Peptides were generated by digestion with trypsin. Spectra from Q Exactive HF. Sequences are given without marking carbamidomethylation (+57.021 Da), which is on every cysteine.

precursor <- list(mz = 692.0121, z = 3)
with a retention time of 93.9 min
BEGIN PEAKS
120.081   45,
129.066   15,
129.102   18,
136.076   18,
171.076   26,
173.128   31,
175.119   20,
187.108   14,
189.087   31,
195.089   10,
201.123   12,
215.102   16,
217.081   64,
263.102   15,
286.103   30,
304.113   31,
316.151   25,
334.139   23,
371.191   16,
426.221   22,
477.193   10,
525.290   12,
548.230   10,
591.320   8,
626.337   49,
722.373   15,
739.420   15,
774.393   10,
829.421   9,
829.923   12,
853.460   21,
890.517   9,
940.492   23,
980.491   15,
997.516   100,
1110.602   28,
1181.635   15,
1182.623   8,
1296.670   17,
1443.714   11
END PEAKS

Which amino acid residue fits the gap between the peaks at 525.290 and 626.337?
With a residue mass of 101.048, threonine (T) matches the gap of 101.047.

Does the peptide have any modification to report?
No modifications to list.

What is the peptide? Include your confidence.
{"TDSIDVFDALGSNITVNHR": 0.99}

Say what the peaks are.
175.119 y1, 426.221 y3, 525.290 y4, 626.337 y5, 739.420 y6, 853.460 y7, 940.492 y8, 997.516 y9, 1110.602 y10, 1181.635 y11, 591.320 y11(2+), 1296.670 y12, 722.373 y13(2+), 829.421 y15(2+), 217.081 b2, 304.113 b3, 980.491 y9-17, 286.103 b3-18, 189.087 a2, 173.128 int(SI-28), 187.108 int(DV-28), 201.123 int(SI), 215.102 int(DV), 263.102 int(FD), 316.151 int(DSI), 334.139 int(FDA), 120.081 imm F, 829.923 y15(2+) isotope